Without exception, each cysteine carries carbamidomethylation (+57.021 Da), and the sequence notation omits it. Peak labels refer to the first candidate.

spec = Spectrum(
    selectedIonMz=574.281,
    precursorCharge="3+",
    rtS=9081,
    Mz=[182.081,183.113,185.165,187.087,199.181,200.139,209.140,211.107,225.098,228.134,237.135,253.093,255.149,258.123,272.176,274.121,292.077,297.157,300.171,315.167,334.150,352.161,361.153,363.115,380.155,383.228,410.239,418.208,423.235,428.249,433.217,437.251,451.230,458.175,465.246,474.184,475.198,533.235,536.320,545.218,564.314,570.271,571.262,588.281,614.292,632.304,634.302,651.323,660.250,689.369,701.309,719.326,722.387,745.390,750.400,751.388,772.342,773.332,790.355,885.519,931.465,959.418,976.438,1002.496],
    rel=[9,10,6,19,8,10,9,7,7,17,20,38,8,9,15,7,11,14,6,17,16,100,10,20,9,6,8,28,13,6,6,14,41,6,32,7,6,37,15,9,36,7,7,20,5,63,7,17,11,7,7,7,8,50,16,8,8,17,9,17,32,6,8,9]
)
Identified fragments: y1 +Y at 182.081 | y3 +HV at 418.208 | y4 +D at 533.235 | y5 +V at 632.304 | y6 +L at 745.390 | y7 +W at 931.465 | y8 +A at 1002.496 | b2 +LN at 228.134 | b3 +S at 315.167 | b4 +L at 428.249 | b5 +C at 588.281 | b6 +M at 719.326 | b7 +A at 790.355 | b8 +W at 976.438 | y5-18 at 614.292 | b2-17 at 211.107 | b3-18 at 297.157 | b4-18 at 410.239 | b5-18 at 570.271 | b5-17 at 571.262 | b6-18 at 701.309 | b7-18 at 772.342 | b7-17 at 773.332 | b8-17 at 959.418 | a2 at 200.139 | HV-28 internal at 209.140 | DH-28 internal at 225.098 | HV internal at 237.135 | DH internal at 253.093 | AW internal at 258.123 | WL-28 internal at 272.176 | LC internal at 274.121 | CM internal at 292.077 | WL internal at 300.171 | VDH internal at 352.161 | SLC internal at 361.153 | CMA internal at 363.115 | VDHV internal at 451.230 | LVDH internal at 465.246 | NSLC internal at 475.198
Putative peptide: LNSLCMAWLVDHVY (high, 99%)
Calculated monoisotopic mass: 1719.8113 Da; Matched intensity: 72%; Measured neutral mass: 1719.821 Da

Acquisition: Organism(s): Homo sapiens. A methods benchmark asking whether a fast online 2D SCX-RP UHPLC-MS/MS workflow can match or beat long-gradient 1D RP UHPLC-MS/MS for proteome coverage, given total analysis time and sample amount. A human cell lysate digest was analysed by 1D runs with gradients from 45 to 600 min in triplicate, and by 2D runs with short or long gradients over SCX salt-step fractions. Recorded for this sample: run type: fraction series; material: cell lysate tryptic digest; method: 2D SCX-RP UHPLC-MS/MS, long gradients; fraction: SCX 50 mM salt step. Fragment ions were generated by HCD.